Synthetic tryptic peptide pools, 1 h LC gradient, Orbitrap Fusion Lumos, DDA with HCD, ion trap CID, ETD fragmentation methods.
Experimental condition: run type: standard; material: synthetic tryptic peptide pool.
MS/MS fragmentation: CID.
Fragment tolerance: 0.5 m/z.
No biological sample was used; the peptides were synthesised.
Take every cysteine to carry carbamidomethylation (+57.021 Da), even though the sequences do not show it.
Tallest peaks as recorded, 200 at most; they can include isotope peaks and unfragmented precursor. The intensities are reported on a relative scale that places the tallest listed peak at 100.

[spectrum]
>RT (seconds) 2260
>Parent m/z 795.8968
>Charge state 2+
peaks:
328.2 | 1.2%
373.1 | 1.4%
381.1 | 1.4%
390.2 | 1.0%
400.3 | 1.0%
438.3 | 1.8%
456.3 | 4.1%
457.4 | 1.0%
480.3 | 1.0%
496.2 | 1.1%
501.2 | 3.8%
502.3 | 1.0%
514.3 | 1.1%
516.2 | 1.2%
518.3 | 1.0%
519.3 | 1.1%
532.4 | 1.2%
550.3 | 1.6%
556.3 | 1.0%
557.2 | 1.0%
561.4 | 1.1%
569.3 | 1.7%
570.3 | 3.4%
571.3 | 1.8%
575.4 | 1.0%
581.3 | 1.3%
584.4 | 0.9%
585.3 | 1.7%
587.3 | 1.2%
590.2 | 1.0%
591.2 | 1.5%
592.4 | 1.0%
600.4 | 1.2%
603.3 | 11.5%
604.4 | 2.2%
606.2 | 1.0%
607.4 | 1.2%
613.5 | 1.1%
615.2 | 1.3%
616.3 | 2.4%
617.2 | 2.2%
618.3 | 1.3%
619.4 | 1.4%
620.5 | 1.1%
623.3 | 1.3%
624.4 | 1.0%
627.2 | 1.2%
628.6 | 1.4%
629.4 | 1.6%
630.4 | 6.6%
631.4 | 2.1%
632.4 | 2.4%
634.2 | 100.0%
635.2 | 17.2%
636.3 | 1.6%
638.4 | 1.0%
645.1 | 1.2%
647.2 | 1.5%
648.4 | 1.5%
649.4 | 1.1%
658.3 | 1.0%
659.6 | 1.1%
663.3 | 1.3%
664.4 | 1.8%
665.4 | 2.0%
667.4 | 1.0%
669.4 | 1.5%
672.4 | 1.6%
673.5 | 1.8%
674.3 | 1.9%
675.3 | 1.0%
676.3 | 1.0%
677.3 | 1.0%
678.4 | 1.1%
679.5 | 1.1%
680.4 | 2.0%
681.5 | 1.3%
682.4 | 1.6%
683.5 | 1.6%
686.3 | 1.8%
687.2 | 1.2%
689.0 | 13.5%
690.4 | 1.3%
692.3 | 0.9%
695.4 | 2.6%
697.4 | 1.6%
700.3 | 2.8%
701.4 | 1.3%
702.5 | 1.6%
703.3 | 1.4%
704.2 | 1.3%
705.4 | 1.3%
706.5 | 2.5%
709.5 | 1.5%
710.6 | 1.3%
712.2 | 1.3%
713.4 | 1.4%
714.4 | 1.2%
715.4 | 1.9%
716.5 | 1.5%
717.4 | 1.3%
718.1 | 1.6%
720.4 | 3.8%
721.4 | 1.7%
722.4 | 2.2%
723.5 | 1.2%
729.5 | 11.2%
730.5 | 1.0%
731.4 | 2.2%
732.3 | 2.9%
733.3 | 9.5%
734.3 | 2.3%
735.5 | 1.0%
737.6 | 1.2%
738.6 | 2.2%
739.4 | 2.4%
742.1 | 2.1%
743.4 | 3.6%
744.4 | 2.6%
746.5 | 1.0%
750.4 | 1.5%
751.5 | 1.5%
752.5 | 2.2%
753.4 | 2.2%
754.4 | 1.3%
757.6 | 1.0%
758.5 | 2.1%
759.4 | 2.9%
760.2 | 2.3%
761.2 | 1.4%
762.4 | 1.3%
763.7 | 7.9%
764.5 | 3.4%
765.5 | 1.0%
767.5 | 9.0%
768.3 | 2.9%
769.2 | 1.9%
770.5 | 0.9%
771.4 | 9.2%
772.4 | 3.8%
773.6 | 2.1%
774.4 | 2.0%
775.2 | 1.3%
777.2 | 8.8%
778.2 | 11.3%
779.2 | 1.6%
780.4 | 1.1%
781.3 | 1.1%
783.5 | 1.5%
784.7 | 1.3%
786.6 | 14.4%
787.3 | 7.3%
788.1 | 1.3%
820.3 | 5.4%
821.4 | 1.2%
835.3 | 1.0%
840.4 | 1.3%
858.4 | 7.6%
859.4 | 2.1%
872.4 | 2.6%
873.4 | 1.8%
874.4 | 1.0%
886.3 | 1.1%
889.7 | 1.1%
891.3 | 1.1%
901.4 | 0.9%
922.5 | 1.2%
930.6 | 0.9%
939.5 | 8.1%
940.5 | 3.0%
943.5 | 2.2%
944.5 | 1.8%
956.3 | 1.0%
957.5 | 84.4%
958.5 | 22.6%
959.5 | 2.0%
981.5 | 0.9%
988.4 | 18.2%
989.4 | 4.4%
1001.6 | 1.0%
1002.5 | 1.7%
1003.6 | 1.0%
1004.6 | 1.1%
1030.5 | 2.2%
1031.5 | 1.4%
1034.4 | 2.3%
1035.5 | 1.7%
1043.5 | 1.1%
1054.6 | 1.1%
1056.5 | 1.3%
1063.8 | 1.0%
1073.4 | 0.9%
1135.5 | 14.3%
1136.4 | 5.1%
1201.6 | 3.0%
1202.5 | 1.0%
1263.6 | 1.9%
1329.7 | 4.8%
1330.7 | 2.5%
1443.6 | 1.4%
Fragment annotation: 456.3 [b_4], 457.4 [b_4 iso1], 603.3 [b_5], 604.4 [b_5 iso1], 632.4 [y_12^2], 634.2 [y_6], 635.2 [y_6 iso1], 689.0 [y_13^2], 700.3 [b_6], 701.4 [b_6 iso1], 729.5 [b_14^2], 733.3 [y_7], 734.3 [y_7 iso1], 743.4 [a_7], 753.4 [b_7-18], 771.4 [b_7], 772.4 [b_7 iso1], 786.6 [precursor-18^2], 820.3 [y_8], 821.4 [y_8 iso1], 858.4 [b_8], 859.4 [b_8 iso1], 939.5 [b_9-18], 957.5 [b_9], 958.5 [b_9 iso1], 988.4 [y_10], 989.4 [y_10 iso1], 1135.5 [y_11], 1136.4 [y_11 iso1], 1201.6 [b_11], 1202.5 [b_11 iso1], 1329.7 [b_13], 1330.7 [b_13 iso1]
Assignment: VDLKFPASVPM[Oxidation]GAQD [very strong]
Modified residues: oxidation on M11
Chemical formula: C70H111N17O23S
Precursor mass error: +1.9 ppm
Intensity explained: 57%
Backbone bonds with an ion: 11 of 14
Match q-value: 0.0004
Cleavage: one end was not made by the enzyme